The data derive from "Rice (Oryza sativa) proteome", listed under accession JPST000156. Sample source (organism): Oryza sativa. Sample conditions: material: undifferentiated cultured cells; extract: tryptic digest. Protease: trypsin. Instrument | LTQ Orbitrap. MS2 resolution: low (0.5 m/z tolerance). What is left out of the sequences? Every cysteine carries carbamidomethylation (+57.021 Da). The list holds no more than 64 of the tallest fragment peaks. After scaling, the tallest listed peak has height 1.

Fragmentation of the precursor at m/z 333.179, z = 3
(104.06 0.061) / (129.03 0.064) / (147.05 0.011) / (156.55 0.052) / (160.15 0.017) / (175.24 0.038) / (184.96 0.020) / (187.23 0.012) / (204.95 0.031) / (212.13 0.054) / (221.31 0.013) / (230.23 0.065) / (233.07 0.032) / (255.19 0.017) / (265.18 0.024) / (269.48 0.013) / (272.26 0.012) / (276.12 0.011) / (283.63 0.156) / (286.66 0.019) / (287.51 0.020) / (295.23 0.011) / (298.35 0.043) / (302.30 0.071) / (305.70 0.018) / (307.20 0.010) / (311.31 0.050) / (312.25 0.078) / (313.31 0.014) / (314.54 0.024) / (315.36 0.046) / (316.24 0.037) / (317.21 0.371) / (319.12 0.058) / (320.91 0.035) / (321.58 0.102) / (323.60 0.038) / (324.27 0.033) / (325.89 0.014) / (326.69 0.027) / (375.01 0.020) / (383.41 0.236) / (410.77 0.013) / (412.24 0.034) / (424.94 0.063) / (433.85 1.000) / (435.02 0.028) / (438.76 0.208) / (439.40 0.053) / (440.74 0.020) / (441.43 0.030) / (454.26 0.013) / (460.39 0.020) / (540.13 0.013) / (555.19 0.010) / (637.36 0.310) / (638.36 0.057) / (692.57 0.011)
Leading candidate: MTKPVEHR
How sure: 99%
Could also be: n/a
Molecular formula: C42H72N14O12S; Monoisotopic mass: 996.5175 Da; Share of listed intensity explained: 49%; Neutral mass: 996.515 Da; Order taken from the database: P4-E6
Assigned peaks: 175.24 = y1, 233.07 = b2, 283.63 = y7-H2O+++, 312.25 = y2, 383.41 = y6++, 412.24 = b7++, 433.85 = y7++, 637.36 = y5, 638.36 = y5 isotope